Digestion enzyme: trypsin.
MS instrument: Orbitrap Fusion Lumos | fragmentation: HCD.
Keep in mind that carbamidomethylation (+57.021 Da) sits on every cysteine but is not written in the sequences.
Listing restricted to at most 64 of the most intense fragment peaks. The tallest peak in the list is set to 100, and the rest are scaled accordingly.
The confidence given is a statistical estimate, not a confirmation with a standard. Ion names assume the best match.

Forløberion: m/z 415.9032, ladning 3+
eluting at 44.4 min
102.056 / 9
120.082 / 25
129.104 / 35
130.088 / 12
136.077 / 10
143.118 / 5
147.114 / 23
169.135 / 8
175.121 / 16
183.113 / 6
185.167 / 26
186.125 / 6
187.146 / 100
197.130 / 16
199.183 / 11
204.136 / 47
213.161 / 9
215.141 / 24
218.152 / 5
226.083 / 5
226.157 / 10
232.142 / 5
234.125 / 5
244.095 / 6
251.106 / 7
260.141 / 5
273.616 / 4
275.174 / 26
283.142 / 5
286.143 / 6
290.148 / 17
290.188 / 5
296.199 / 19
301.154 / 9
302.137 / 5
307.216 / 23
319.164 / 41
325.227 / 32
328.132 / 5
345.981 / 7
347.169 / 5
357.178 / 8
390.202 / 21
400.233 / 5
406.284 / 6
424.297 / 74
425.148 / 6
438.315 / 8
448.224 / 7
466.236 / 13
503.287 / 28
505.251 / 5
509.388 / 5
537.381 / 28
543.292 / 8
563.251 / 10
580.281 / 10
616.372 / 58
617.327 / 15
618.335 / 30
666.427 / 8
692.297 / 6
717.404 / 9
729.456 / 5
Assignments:
ion	m/z
y1	147.114
y2	204.136
y3	319.164
y4	466.236
y5	580.281
b2	226.157
b3	325.227
b4	424.297
b5	537.381
b6	666.427
y1-H2O	129.104
y1-NH3	130.088
y2-H2O	186.125
y3-H2O	301.154
y3-NH3	302.137
y4-H2O	448.224
y5-NH3	563.251
y6-NH3	692.297
b3-H2O	307.216
b4-H2O	406.284
a5	509.388
internal PVV	296.199
internal LEN	357.178
immonium E	102.056
immonium F	120.082
Candidates: {"KPVVLENFN(deam)GK": "99%"}
Modified residues: deamidation on N9
Precursor mass error: +9.0 ppm
Backbone bonds with an ion: 9 of 10
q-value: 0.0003
Precursor neutral mass: 1244.688 Da
Order taken from the database: K1-P2